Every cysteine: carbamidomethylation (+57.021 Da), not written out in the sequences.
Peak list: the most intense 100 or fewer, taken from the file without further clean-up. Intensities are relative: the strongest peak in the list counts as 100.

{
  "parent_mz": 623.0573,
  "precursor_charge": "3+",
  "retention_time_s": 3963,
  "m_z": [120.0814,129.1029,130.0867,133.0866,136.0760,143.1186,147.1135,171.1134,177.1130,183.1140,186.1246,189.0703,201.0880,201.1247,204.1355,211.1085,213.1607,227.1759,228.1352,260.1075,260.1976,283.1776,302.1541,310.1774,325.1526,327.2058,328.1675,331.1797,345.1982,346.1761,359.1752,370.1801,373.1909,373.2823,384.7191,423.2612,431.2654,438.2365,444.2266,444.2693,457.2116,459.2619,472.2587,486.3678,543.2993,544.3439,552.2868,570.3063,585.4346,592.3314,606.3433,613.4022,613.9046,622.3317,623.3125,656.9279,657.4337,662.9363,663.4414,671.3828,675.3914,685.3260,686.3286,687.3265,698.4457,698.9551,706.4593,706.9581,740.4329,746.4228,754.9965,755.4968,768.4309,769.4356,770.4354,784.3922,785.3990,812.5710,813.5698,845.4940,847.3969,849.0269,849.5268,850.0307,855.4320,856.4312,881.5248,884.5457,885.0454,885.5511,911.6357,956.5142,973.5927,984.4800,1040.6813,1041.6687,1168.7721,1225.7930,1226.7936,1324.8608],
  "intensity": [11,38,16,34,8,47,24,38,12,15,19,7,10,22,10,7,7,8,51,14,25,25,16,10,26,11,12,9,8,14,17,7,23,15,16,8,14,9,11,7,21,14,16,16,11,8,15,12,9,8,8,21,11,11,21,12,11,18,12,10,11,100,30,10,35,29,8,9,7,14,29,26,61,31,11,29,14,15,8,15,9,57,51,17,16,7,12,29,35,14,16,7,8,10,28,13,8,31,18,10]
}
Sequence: VAGMLAVGKEVNLVLLLK [almost certain, 99%]
Elemental formula: C86H155N21O22S | Calculated mass: 1866.1376 Da | Error: +6.7 ppm | Explained intensity: 47% | From protein: Protein-glutamine gamma-glutamyltransferase E (TGM3, Q08188) | Position in protein: 489-506 | Organism: Homo sapiens | Neutral mass: 1866.150 Da | Residues the ladder does not order: N12-L13
Interpreted peaks: 129.1029 -> y1-H2O, 130.0867 -> y1-NH3, 143.1186 -> a2, 147.1135 -> y1, 171.1134 -> b2, 228.1352 -> b3, 260.1075 -> internal AGM, 260.1976 -> y2, 302.1541 -> internal GML, 327.2058 -> internal VNL, 331.1797 -> a4, 359.1752 -> b4, 373.1909 -> internal AGML, 373.2823 -> y3, 444.2693 -> a5, 472.2587 -> b5, 486.3678 -> y4, 543.2993 -> b6, 585.4346 -> y5, 613.4022 -> y11++, 613.9046 -> y11++ iso1, 662.9363 -> y12++, 663.4414 -> y12++ iso1, 754.9965 -> y14++, 755.4968 -> y14++ iso1, 812.5710 -> y7, 813.5698 -> y7 iso1, 849.0269 -> y16++, 849.5268 -> y16++ iso1, 850.0307 -> y16++ iso2, 884.5457 -> y17++, 885.0454 -> y17++ iso1, 885.5511 -> y17++ iso2, 911.6357 -> y8, 1040.6813 -> y9, 1168.7721 -> y10, 1225.7930 -> y11, 1226.7936 -> y11 iso1, 1324.8608 -> y12

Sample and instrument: The sample material stems from Homo sapiens. The peptides come from proteins digested with trypsin. Which fragmentation method? HCD.